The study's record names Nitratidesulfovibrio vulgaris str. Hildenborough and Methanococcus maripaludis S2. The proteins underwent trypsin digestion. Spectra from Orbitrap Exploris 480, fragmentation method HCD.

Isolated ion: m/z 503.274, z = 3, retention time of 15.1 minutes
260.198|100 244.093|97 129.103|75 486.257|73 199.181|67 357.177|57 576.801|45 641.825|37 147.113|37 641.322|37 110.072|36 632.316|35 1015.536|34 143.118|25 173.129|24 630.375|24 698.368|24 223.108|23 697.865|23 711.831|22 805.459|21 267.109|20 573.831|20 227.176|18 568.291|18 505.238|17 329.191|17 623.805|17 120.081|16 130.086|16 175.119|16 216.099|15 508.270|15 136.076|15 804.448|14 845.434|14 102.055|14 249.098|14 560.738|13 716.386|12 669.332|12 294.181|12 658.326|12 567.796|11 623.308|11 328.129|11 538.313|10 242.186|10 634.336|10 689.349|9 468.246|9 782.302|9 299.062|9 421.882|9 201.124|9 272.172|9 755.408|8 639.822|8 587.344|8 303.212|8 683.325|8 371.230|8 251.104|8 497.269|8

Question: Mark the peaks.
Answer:
y1	147.113
y4	587.344
y5	716.386
y6	845.434
y8	1015.536
y8++	508.270
y9++	576.801
y10++	641.322
y11++	697.865
b2	227.176
y1-H2O	129.103
y1-NH3	130.086
y9-H2O++	567.796
y9-NH3++	568.291
y10-H2O++	632.316
y11-NH3++	689.349
a2	199.181
precursor-H2O+++	497.269
imm. E	102.055
imm. H	110.072
imm. F	120.081
y10++ 13C	641.825
y11++ 13C	698.368

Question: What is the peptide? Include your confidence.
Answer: LIEHGLEEFRHK
Confidence: confident